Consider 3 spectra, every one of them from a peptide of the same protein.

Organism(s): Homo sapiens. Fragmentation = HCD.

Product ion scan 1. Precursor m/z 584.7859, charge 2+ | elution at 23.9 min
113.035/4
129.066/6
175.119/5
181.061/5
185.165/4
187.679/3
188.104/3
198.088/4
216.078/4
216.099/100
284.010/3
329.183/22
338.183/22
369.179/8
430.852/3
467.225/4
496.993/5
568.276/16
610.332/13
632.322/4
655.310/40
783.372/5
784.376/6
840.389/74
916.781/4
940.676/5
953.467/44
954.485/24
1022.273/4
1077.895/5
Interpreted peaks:
| m/z | ion |
|---|---|
| 175.119 | y1 |
| 338.183 | y2 |
| 467.225 | y3 |
| 568.276 | y4 |
| 655.310 | y5 |
| 783.372 | y6 |
| 840.389 | y7 |
| 953.467 | y8 |
| 216.099 | b2 |
| 329.183 | b3 |
| 198.088 | b2-H2O |
| 369.179 | b4-NH3 |
| 188.104 | a2 |
Top hit: TNLGQSTEYR
Assignment confidence: 0.99

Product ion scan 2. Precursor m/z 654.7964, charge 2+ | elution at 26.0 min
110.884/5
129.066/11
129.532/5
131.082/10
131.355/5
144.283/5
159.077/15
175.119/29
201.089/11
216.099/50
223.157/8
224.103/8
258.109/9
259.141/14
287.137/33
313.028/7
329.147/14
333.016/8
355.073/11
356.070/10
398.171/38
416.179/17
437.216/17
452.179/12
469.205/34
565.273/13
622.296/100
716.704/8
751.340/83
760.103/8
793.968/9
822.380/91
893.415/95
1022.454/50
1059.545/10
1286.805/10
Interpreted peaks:
| m/z | ion |
|---|---|
| 175.119 | y1 |
| 437.216 | y3 |
| 565.273 | y4 |
| 622.296 | y5 |
| 751.340 | y6 |
| 822.380 | y7 |
| 893.415 | y8 |
| 1022.454 | y9 |
| 159.077 | b2 |
| 216.099 | b3 |
| 287.137 | b4 |
| 416.179 | b5 |
| 398.171 | b5-H2O |
| 469.205 | b6-H2O |
| 131.082 | a2 |
| 259.141 | a4 |
| 129.066 | int AG |
| 201.089 | int AE |
| 258.109 | int GAE |
| 329.147 | int AGAE |
Top hit: SAGAEAAEGQFDR
Assignment confidence: 0.99

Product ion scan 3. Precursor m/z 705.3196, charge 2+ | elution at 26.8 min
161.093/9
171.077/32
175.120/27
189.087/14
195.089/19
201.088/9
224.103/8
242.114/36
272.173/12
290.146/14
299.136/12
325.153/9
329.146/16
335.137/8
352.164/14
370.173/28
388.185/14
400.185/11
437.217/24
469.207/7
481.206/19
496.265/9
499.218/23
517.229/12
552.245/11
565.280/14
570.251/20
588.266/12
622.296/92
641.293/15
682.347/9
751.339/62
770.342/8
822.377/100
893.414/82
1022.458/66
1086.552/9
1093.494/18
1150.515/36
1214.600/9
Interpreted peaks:
| m/z | ion |
|---|---|
| 175.120 | y1 |
| 290.146 | y2 |
| 437.217 | y3 |
| 565.280 | y4 |
| 622.296 | y5 |
| 751.339 | y6 |
| 822.377 | y7 |
| 893.414 | y8 |
| 1022.458 | y9 |
| 1093.494 | y10 |
| 1150.515 | y11 |
| 189.087 | b2 |
| 388.185 | b5 |
| 517.229 | b6 |
| 588.266 | b7 |
| 171.077 | b2-H2O |
| 242.114 | b3-H2O |
| 299.136 | b4-H2O |
| 370.173 | b5-H2O |
| 499.218 | b6-H2O |
| 570.251 | b7-H2O |
| 641.293 | b8-H2O |
| 161.093 | a2 |
| 201.088 | int AE |
| 329.146 | int AGAE |
Top hit: TSAGAEAAEGQFDR
Assignment confidence: 0.99

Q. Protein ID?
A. Carboxypeptidase D (CPD, O75976).

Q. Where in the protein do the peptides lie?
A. TSAGAEAAEGQFDR (44-57), SAGAEAAEGQFDR (45-57), TNLGQSTEYR (957-966).

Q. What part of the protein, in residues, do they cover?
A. 24 of 1380 residues (2%).